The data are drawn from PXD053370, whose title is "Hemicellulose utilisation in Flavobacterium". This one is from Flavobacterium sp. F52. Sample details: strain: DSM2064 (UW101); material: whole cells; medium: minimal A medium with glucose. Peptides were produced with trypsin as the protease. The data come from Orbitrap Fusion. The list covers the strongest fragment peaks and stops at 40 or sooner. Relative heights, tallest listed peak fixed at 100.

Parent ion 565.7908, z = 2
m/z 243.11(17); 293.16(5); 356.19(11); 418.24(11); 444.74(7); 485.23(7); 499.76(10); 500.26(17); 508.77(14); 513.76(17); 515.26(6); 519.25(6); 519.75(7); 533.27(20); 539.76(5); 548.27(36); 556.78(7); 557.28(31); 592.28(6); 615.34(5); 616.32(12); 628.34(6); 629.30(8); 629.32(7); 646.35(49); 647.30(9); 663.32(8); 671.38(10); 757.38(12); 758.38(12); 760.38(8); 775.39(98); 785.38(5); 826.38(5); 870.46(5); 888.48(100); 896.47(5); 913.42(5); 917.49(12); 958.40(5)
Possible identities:
  NQLELDRDK | very strong, 99%
Modified residues: none
Elemental formula: C46H79N15O18
Theoretical neutral mass: 1129.5728 Da
Precursor error: -5.0 ppm
Intensity explained: 70%
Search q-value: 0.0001
Observed mass: 1129.567 Da
Order not fixed by the main ion series: R7-K9
Matched peaks: y3 at 418.24, y4 at 533.27, y5 at 646.35, y6 at 775.39, y7 at 888.48, y7^2 at 444.74, y8^2 at 508.77, b2 at 243.11, b3 at 356.19, b4 at 485.23, y4-H2O at 515.26, y5-H2O at 628.34, y5-NH3 at 629.32, y6-H2O at 757.38, y7-H2O at 870.46, y8-H2O^2 at 499.76, y8-NH3^2 at 500.26, prec-H2O^2 at 556.78, prec-NH3^2 at 557.28